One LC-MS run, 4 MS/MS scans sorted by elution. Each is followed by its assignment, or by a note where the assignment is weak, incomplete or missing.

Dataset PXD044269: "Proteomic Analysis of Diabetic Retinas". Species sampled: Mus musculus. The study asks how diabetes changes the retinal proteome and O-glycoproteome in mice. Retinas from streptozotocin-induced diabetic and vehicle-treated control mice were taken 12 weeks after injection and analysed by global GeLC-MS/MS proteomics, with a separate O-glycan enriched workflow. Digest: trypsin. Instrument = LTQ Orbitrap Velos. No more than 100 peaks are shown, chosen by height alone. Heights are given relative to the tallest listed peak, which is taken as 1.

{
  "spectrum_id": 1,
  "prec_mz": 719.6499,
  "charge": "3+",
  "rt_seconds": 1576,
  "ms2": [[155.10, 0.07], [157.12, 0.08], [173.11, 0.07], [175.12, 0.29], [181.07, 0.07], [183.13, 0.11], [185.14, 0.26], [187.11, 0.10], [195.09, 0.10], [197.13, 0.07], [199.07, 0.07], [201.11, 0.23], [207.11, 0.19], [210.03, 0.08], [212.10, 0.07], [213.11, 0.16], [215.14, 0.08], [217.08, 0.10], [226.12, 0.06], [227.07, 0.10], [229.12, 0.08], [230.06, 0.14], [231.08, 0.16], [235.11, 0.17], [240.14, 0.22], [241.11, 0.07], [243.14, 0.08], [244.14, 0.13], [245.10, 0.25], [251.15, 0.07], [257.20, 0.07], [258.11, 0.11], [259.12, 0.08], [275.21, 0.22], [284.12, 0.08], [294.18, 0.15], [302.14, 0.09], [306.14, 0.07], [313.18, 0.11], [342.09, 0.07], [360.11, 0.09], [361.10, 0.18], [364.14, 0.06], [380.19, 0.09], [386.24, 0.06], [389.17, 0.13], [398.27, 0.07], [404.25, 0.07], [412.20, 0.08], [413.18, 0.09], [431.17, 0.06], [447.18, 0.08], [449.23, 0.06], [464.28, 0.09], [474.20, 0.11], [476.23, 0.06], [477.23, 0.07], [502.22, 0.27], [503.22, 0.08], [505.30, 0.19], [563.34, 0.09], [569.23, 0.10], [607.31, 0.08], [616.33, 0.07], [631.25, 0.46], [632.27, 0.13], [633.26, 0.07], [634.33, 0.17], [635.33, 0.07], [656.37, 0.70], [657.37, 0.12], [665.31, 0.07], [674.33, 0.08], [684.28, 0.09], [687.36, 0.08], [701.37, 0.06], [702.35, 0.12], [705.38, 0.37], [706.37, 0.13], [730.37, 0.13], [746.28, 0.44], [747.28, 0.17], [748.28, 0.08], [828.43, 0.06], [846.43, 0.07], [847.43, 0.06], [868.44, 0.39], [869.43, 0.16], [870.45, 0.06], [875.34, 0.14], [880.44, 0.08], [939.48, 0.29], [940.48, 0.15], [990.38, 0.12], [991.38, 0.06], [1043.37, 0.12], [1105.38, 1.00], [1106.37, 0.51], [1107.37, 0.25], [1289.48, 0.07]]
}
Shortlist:
- M(ox)QMLED(-h2o)EDDLAYAETEKK (prob. 0.25)
- M(ox)QMLEDED(-h2o)DLAYAETEKK (prob. 0.15)
- M(ox)QMLEDEDD(-h2o)LAYAETEKK (prob. 0.15)
- M(ox)QMLE(-h2o)DEDDLAYAETEKK (prob. 0.15)
The peaks do not settle the modification site.
Peak labels under the best match: 275.21: y2, 404.25: y3, 505.30: y4, 634.33: y5, 705.38: y6, 868.44: y7, 939.48: y8, 746.28: b6, 875.34: b7, 1105.38: b9, 1289.48: b11, 257.20: y2-H2O, 386.24: y3-H2O, 616.33: y5-H2O, 687.36: y6-H2O, 212.10: b2-CH4SO, 502.22: b4-H2O, 631.25: b5-H2O, 306.14: internal AYA, 342.09: internal D(-h2o)ED, 431.17: internal AETE, 503.22: b4-H2O 13C, 747.28: b6 13C, 940.48: y8 13C

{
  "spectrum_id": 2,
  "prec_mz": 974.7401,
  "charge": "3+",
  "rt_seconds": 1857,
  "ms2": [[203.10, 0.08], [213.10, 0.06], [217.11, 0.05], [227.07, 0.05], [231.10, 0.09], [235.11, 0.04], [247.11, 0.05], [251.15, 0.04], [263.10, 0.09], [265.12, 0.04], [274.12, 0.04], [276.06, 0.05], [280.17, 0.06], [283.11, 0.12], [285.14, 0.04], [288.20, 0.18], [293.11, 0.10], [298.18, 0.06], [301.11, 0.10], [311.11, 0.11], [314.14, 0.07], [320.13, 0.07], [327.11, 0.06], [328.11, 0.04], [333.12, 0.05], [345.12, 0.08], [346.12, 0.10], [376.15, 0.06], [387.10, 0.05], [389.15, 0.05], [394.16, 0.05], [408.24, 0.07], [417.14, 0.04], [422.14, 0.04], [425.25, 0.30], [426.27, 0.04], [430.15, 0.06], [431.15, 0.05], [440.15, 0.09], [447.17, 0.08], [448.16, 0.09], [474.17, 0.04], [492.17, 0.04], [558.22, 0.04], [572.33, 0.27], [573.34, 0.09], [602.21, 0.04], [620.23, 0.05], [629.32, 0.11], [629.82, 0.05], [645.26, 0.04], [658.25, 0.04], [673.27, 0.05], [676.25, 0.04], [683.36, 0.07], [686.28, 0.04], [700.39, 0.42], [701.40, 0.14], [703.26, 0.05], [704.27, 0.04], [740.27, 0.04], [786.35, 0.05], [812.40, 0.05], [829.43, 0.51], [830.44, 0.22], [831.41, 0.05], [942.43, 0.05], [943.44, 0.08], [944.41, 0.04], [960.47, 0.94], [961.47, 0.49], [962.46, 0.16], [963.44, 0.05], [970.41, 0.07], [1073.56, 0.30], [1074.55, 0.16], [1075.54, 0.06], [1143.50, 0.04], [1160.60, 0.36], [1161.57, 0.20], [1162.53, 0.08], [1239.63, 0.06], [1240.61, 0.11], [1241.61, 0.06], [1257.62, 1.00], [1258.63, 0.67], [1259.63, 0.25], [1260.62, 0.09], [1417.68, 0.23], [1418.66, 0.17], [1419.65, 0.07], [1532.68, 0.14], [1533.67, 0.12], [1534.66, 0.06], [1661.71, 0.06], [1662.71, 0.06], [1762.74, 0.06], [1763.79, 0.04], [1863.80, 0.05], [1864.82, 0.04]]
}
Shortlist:
- GDFN(deam)GQM(ox)YETTEDC(cam)PSIMEQFHLR (prob. 0.95)
Mods: deamidation on N4, oxidation on M7 and carbamidomethylation on C14
Matched intensity: 74%
Backbone bonds with an ion: 13 of 23
Source protein: Gamma-crystallin S (Crygs, O35486)
Peak labels: 288.20: y2, 572.33: y4, 700.39: y5, 829.43: y6, 960.47: y7, 1073.56: y8, 1160.60: y9, 1257.62: y10, 629.32: y10++, 1417.68: y11, 1532.68: y12, 320.13: b3, 492.17: b5, 620.23: b6, 408.24: y3-NH3, 683.36: y5-NH3, 812.40: y6-NH3, 943.44: y7-NH3, 1239.63: y10-H2O, 1240.61: y10-NH3, 1143.50: y18-NH3++, 417.14: b4-H2O, 474.17: b5-H2O, 602.21: b6-H2O, 203.10: internal TT, 231.10: internal ET, 235.11: internal DF-CO, 251.15: internal HL, 263.10: internal DF, 265.12: internal YE-CO, 276.06: internal DC(cam), 280.17: internal PSI-H2O, 285.14: internal FH, 293.11: internal YE, 298.18: internal PSI, 301.11: internal N(deam)GQ, 311.11: internal M(ox)Y, 328.11: internal TED-H2O, 333.12: internal GQM(ox), 346.12: internal TED, 389.15: internal MEQ, 422.14: internal M(ox)YE-H2O, 440.15: internal M(ox)YE, 447.17: internal TTED, 629.82: y10++ 13C, 701.40: y5 13C, 830.44: y6 13C, 961.47: y7 13C, 1074.55: y8 13C, 1241.61: y10-NH3 13C, 1258.63: y10 13C, 1259.63: y10 13C2, 1260.62: y10 13C3, 1533.67: y12 13C, 1534.66: y12 13C2

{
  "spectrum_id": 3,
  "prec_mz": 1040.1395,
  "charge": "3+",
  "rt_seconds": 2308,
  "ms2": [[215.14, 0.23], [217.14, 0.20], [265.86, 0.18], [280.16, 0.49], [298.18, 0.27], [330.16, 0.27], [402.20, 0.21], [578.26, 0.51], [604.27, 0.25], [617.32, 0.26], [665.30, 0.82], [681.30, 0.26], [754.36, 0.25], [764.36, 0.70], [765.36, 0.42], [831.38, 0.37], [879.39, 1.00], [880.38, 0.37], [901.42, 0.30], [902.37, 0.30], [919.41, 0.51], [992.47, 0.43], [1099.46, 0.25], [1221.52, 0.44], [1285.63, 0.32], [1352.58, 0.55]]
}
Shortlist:
- LM(ox)SANASDLPLSIEC(cam)FMNDIDVSGTMNR at M+1 (prob. 0.90)
Mods: oxidation on M2 and carbamidomethylation on C15
Matched intensity: 58%
Backbone bonds with an ion: 9 of 27
Source protein: Heat shock 70 kDa protein 4 (Hspa4, Q61316)
Peak labels: 578.26: y5, 665.30: y6, 764.36: y7, 879.39: y8, 992.47: y9, 1221.52: y11, 1352.58: y12, 604.27: b6, 919.41: b9, 902.37: b9-NH3, 765.36: y7 13C

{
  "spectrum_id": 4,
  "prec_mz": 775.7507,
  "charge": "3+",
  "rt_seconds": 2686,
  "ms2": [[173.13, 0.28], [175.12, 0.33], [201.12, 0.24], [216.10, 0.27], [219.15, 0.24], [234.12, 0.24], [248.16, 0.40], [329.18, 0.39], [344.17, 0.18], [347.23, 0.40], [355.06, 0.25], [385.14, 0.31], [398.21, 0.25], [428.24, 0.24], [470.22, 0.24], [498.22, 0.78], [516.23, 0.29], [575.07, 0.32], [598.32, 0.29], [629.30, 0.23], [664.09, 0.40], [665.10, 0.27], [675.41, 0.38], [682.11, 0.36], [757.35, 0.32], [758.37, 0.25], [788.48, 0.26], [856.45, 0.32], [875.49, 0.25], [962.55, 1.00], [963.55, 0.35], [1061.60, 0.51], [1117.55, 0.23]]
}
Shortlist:
- N(deam)GETLLGAVNFFVSSINTLVTK (prob. 0.90)
Mods: deamidation on N1
Matched intensity: 60%
Backbone bonds with an ion: 10 of 21
Source protein: Arfaptin-2 (Arfip2, Q8K221)
Peak labels: 248.16: y2, 347.23: y3, 675.41: y6, 788.48: y7, 962.55: y9, 1061.60: y10, 516.23: b5, 629.30: b6, 856.45: b9, 1117.55: b11, 385.14: b4-H2O, 498.22: b5-H2O, 173.13: internal SI-CO, 201.12: internal SI, 216.10: internal NT, 329.18: internal INT, 963.55: y9 13C